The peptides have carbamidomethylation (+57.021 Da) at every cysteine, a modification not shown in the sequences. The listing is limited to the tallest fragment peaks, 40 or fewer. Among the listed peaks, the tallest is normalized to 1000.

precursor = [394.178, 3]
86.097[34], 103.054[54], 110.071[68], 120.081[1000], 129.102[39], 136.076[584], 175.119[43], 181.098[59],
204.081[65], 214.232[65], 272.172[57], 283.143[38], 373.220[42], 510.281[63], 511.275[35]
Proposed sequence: FYCAEHTPR
Reliability: 99%
Mods: only the fixed ones
Formula: C52H73N15O15S
Calculated monoisotopic mass: 1179.5131 Da
Matched intensity: 84%
Bonds covered: 4 of 8
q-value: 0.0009
Stretches of unproven order: F1-E5
What each peak is: 120.081 immonium F, 136.076 immonium Y, 110.071 immonium H, 510.281 y4, 272.172 y2, 175.119 y1, 373.220 y3, 283.143 a2

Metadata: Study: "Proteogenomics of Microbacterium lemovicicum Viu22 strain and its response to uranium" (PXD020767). Sample: Microbacterium sp. LEw-1055. Conditions of this sample: strain: Viu22. Peptides were generated by digestion with trypsin. The instrument was Q Exactive HF.